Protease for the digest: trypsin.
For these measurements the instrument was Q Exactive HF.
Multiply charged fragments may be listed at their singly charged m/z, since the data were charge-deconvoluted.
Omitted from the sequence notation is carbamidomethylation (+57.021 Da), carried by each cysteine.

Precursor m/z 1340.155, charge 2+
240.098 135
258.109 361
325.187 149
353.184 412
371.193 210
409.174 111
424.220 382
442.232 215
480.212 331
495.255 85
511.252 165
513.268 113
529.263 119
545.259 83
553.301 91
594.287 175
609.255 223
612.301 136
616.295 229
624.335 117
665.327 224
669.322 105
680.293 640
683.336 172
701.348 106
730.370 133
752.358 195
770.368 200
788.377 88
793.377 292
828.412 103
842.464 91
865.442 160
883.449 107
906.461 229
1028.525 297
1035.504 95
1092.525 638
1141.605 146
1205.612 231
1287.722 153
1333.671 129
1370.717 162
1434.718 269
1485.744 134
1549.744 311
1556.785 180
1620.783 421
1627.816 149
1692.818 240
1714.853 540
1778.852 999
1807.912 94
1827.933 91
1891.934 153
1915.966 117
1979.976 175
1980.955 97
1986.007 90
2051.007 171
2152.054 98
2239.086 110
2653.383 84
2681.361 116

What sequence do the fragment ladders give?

At charge 2+, a precursor m/z of 1340.155 gives a neutral mass of 2678.295 Da.

Start at 19.018 (water plus a proton) and follow the y series from the C-terminus:
y ion 409.174: +390.156 = a gap of unknown composition
y ion 480.212: +71.038 = A
y ion 609.255: +129.043 = E
y ion 680.293: +71.038 = A
y ion 793.377: +113.084 = L/I
y ion 906.461: +113.084 = L/I
y ion 1035.504: +129.043 = E
y ion 1092.525: +57.021 = G
y ion 1205.612: +113.087 = L/I
y ion 1333.671: +128.059 = Q
y ion 1434.718: +101.047 = T
y ion 1549.744: +115.026 = D
y ion 1620.783: +71.039 = A
y ion 1778.852: +158.069 = a gap that may be A + S, or G + T (this step gives no order)
y ion 1891.934: +113.082 = L/I
From: last y ion; to: whole peptide (MH+); difference: 787.37 = a gap of unknown composition

b series, read from the N-terminus, starting from a proton (1.007):
b2 258.109: +257.102 = a gap that may be A + W, or C(+57.02) + P, or E + Q (this step gives no order)
b3 371.193: +113.084 = L/I
b4 442.232: +71.039 = A
b5 529.263: +87.031 = S
b7 701.348: +172.085 = a gap that may be A + T (this step gives no order)
b8 788.377: +87.029 = S

Combined: [gap 257.102]LAS[gap 172.085]SL[gap 158.069]ADTQLGELLAEA[gap 390.156]. These steps give only the mass of each gap. Each L may be isoleucine.

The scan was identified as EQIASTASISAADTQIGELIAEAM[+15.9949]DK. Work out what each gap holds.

257.102 = EQ (calculated 257.101)
172.085 = TA (calculated 172.085)
158.069 = SA (calculated 158.069)
390.156 = M[+15.9949]DK (calculated 390.157)
Peptide mass: 2678.296 Da (calculated).

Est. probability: 99%
Assignments:
240.098  b2-H2O
258.109  b2
353.184  b3-H2O
371.193  b3
409.174  y3
424.220  b4-H2O
442.232  b4
480.212  y4
511.252  b5-H2O
529.263  b5
545.259  y5-CH4SO
609.255  y5
612.301  b6-H2O
616.295  y6-CH4SO
680.293  y6
683.336  b7-H2O
701.348  b7
770.368  b8-H2O
788.377  b8
793.377  y7
842.464  y8-CH4SO
883.449  b9-H2O
906.461  y8
1028.525  y10-CH4SO
1035.504  y9
1092.525  y10
1141.605  y11-CH4SO
1205.612  y11
1333.671  y12
1370.717  y13-CH4SO
1434.718  y13
1485.744  y14-CH4SO
1549.744  y14
1556.785  y15-CH4SO
1620.783  y15
1627.816  y16-CH4SO
1714.853  y17-CH4SO
1778.852  y17
1827.933  y18-CH4SO
1891.934  y18
1986.007  y20-CH4SO